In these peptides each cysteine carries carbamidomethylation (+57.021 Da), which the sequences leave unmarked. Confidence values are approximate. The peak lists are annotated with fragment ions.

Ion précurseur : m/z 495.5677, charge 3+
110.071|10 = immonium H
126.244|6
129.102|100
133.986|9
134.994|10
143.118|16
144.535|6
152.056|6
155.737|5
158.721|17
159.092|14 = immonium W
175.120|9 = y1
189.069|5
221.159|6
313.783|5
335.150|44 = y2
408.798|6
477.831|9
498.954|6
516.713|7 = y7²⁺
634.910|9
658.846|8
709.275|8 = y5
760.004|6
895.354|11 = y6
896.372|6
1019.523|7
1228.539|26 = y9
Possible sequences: {"GAKPVHWCVDCR": "high, 99%"}
Molecular formula: C63H97N21O17S2 | Calculated monoisotopic mass: 1483.6813 Da | Cleavages seen: 6 of 11 | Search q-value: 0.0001 | Organism: Escherichia coli | Observed mass: 1483.681 Da | Order taken from the database: G1-K3, P4-V5, C8-D10

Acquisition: Species of origin: Escherichia coli. Experimental condition: strain: chi1488 (minicell-producing); material: minicells (cell poles); extract: anti-GFP pull-down of MS2-GFP-bound RNA, on-bead tryptic digest. Proteolysis was carried out with trypsin. Instrument | Q Exactive Plus. Peaks come from MaxQuant's processed lists, in which most multiply charged fragments are given as 1+.